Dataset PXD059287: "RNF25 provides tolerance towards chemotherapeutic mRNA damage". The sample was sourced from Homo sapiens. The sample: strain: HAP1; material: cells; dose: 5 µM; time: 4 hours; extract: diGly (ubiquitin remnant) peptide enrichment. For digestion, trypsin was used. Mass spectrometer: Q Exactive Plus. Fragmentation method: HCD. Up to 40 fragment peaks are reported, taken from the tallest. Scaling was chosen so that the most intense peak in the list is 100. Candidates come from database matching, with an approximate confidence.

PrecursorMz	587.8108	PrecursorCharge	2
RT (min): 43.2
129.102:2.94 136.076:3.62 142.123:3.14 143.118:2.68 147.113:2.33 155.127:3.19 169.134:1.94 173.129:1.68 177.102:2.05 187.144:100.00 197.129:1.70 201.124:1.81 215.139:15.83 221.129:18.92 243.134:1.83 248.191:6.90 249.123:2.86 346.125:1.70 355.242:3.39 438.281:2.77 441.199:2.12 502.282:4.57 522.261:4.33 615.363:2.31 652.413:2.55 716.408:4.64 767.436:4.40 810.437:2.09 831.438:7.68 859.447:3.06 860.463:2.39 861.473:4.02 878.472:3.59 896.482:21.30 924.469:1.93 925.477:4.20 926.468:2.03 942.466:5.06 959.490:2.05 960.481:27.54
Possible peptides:
#1 TIEDTLM(ox)TVK(+8) - 99%
Modified residues: oxidation on M7 and a heavy SILAC label on K10; Formula: C43[13C]6H87N9[15N]2O19S; Error: +2.4 ppm; Matched intensity: 74%; Source protein: Arfaptin-1 (ARFIP1, P53367); Location: 249-258
Peak labels:
155.127 y(1)
173.129 int. TV-CO
187.144 a(2)
197.129 b(2)-H2O
201.124 int. TV
215.139 b(2)
243.134 int. IE
346.125 int. EDT
355.242 y(3)
438.281 y(4)-CH4SO
441.199 b(4)-H2O
502.282 y(4)
615.363 y(5)
652.413 y(6)-CH4SO
716.408 y(6)
767.436 y(7)-CH4SO
831.438 y(7)
896.482 y(8)-CH4SO
942.466 y(8)-H2O
960.481 y(8)